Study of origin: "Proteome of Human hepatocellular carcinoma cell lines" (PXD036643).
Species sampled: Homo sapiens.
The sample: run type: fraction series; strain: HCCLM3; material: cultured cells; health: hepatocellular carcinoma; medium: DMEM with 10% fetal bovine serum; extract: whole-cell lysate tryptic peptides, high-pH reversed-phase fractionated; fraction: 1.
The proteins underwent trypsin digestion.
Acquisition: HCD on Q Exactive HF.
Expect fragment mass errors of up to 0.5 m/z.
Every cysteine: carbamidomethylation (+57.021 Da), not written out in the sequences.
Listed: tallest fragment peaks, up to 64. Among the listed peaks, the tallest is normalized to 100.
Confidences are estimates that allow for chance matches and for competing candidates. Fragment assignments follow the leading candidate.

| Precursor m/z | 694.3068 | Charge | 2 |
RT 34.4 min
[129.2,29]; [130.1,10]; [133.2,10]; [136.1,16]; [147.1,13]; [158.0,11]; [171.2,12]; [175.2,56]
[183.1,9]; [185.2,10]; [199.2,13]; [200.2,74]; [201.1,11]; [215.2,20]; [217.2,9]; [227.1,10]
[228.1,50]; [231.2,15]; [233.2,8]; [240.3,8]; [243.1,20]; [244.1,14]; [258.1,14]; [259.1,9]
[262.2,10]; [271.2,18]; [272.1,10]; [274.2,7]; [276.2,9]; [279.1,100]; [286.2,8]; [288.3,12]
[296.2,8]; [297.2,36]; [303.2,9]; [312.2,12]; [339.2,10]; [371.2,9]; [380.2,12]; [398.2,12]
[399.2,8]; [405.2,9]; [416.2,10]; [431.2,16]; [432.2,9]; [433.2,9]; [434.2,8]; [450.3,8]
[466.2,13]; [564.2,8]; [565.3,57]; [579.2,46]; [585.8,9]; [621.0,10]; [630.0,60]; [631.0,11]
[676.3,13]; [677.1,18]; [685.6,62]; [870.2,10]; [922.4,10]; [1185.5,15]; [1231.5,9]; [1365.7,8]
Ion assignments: 175.2 [y1]; 312.2 [y2]; 466.2 [y4]; 579.2 [y5]; 231.2 [b2]; 431.2 [b4]; 922.4 [b9]; 158.0 [y1-NH3]; 1185.5 [a12]; 685.6 [prec-H2O 2+]
Assignment: TEEASSGFLPGDR with a sodium ion in place of a proton (+21.982 Da); the site is not settled (90%); else FMTM(+15.99)NAEDEKR (5%)
The fragments do not clearly separate these candidates.
Protein match: LIM domain only protein 7 (LMO7, Q8WWI1) | Position in protein: 1406-1418 | Species: Homo sapiens